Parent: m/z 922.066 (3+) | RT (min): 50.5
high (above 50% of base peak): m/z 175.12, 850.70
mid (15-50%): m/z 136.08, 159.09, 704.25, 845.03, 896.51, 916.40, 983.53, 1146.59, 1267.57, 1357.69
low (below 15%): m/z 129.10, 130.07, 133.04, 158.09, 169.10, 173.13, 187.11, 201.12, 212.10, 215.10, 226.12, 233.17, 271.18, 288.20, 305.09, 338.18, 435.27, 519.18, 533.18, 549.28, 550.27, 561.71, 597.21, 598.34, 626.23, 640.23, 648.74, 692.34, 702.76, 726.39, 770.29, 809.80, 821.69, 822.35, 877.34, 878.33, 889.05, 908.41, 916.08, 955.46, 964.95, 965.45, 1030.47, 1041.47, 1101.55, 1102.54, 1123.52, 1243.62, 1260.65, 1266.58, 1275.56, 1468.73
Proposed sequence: VDSGC(cam)WMLYEQPNYSGLQYFLR + a calcium ion in place of two protons (+37.947 Da) (site open) (prob. 90%)
Species: Homo sapiens
Precursor neutral mass: 2763.176 Da
Fragment ions:
mz,ion
133.04,imm. C(cam)
136.08,imm. Y
158.09,y1-NH3
159.09,imm. W
175.12,y1
187.11,a2
212.10,internal-PN
215.10,b2
226.12,internal-QP
271.18,y2-NH3
288.20,y2
305.09,internal-SGC(cam)
435.27,y3
598.34,y4
726.39,y5
821.69,y19+++
850.70,y20+++
889.05,y21+++
896.51,y7
908.41,y14++
916.40,p-NH3+++
964.95,y15++
965.45,y15++ isotope
983.53,y8
1030.47,y16++
1123.52,y17++
1146.59,y9
1243.62,y10-NH3
1260.65,y10
1275.56,y20++
1357.69,y11
1468.73,y12-NH3

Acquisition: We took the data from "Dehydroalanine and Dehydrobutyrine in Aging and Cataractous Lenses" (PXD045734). Derived from Homo sapiens. The protease here was trypsin. Peptides were fragmented with HCD and the spectra were recorded on Q Exactive.